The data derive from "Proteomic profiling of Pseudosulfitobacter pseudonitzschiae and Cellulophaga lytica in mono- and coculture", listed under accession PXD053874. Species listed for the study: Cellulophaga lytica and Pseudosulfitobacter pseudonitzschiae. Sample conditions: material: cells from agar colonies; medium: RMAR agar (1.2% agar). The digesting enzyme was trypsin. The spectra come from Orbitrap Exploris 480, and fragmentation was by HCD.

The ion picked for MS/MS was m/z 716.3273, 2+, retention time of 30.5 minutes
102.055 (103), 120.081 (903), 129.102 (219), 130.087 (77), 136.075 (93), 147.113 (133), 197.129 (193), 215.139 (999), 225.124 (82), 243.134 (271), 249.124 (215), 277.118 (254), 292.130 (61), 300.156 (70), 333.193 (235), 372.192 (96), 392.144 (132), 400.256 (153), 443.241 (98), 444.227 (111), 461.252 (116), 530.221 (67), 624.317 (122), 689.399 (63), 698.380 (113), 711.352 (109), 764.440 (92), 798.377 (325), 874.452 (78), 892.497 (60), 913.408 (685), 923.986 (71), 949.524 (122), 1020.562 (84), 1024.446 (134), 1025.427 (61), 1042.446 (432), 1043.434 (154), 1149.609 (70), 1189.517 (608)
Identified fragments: 147.113 (y1) | 333.193 (y2) | 461.252 (y3) | 624.317 (y4) | 711.352 (y5) | 798.377 (y6) | 913.408 (y7) | 1042.446 (y8) | 1189.517 (y9) | 243.134 (b2) | 129.102 (y1-H2O) | 130.087 (y1-NH3) | 443.241 (y3-H2O) | 444.227 (y3-NH3) | 1024.446 (y8-H2O) | 1025.427 (y8-NH3) | 225.124 (b2-H2O) | 372.192 (b3-H2O) | 102.055 (a1) | 215.139 (a2) | 249.124 (int. FE-CO) | 277.118 (int. FE) | 292.130 (int. YQ) | 392.144 (int. FED) | 120.081 (F immonium) | 136.075 (Y immonium)
Matches:
1) EIFEDSSYQWK, probability 99%
Chemical formula: C66H90N14O22
Monoisotopic mass: 1430.6354 Da
Matched intensity: 83%
From protein: Molybdopterin synthase catalytic subunit (Celly_1577, F0R9R9)
Position in protein: 134-144
Residues whose order the peaks leave open: E1-I2